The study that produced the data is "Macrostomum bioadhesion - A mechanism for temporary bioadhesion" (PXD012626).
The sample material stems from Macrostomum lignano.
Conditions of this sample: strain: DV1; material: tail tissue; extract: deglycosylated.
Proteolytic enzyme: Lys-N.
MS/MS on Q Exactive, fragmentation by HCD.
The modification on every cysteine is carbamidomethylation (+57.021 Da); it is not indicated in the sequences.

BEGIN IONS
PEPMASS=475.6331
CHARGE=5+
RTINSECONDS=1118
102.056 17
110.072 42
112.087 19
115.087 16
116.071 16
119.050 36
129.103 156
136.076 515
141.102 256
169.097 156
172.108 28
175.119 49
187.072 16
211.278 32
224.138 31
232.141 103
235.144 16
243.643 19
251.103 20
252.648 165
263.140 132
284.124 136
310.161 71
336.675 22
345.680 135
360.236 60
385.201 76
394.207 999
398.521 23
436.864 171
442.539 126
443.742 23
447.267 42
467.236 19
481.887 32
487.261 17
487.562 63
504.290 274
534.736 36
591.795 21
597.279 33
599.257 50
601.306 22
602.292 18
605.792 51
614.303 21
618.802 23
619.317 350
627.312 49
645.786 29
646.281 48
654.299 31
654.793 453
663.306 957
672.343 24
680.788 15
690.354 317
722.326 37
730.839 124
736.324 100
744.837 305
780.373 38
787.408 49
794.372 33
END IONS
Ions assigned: 175.119 = y1 +R | 232.141 = y2 +G | 360.236 = y3 +K | 447.267 = y4 +S | 224.138 = y4++ | 504.290 = y5 +G | 252.648 = y5++ | 619.317 = y6 +D | 310.161 = y6++ | 690.354 = y7 +A | 345.680 = y7++ | 787.408 = y8 +P | 394.207 = y8++ | 263.140 = y8+++ | 443.742 = y9++ +V | 654.299 = y17+++ | 605.792 = b9++ | 663.306 = b10++ +D | 442.539 = b10+++ | 744.837 = b11++ +Y | 794.372 = b12++ +V | 172.108 = y3-NH3++ | 487.261 = y5-NH3 | 243.643 = y5-H2O++ | 601.306 = y6-H2O | 602.292 = y6-NH3 | 672.343 = y7-H2O | 336.675 = y7-H2O++ | 385.201 = y8-H2O++ | 467.236 = b7-NH3++ | 597.279 = b9-NH3++ | 654.793 = b10-NH3++ | 736.324 = b11-NH3++ | 141.102 = internal PA-CO | 169.097 = internal PA | 187.072 = internal AD | 284.124 = internal PAD | 102.056 = E immonium | 110.072 = H immonium | 112.087 = R-NH3 immonium | 136.076 = Y immonium
Putative peptide: KERHNREMEDYVPADGSKGR
Certainty: 99%
Modified residues: none
Error: +2.0 ppm
Bond coverage: 12 of 19
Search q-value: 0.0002